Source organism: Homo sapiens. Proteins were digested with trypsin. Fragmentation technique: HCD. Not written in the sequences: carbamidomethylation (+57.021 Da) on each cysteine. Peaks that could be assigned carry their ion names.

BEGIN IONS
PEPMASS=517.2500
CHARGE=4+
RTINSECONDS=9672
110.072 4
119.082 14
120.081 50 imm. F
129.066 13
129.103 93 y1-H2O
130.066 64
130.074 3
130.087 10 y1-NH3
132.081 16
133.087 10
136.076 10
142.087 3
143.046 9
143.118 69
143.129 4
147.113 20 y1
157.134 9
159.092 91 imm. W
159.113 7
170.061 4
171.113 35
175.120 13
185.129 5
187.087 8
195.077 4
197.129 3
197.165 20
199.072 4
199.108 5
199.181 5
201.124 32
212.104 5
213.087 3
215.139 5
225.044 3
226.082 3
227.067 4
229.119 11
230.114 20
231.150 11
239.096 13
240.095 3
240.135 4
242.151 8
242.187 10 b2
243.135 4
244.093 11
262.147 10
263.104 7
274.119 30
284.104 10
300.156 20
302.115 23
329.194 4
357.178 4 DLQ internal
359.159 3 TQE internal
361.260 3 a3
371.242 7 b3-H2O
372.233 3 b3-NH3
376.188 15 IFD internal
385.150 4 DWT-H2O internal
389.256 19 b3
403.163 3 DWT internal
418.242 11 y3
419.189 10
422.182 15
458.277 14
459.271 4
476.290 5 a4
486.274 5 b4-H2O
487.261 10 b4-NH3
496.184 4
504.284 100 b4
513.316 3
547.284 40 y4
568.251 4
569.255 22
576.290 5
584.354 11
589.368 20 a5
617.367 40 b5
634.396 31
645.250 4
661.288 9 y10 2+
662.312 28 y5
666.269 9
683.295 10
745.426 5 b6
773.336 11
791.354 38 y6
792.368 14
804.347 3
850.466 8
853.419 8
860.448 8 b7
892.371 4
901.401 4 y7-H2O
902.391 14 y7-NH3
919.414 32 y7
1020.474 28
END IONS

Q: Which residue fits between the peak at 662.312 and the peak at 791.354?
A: The gap amounts to 129.042; the matching residue is glutamate (E) at residue mass 129.043.

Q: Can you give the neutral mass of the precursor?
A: By the relation M = (m/z − 1.00728) × 4, M is 2064.971 Da.

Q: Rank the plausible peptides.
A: KIFDLQDWTQEDERDK
Certainty: 99%

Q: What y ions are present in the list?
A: y1, y3, y4, y5, y6, y7 and y10.

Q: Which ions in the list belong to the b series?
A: b2, b3, b4, b5, b6 and b7.

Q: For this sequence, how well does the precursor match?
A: The expected m/z is 517.2511, making the error -2.1 ppm.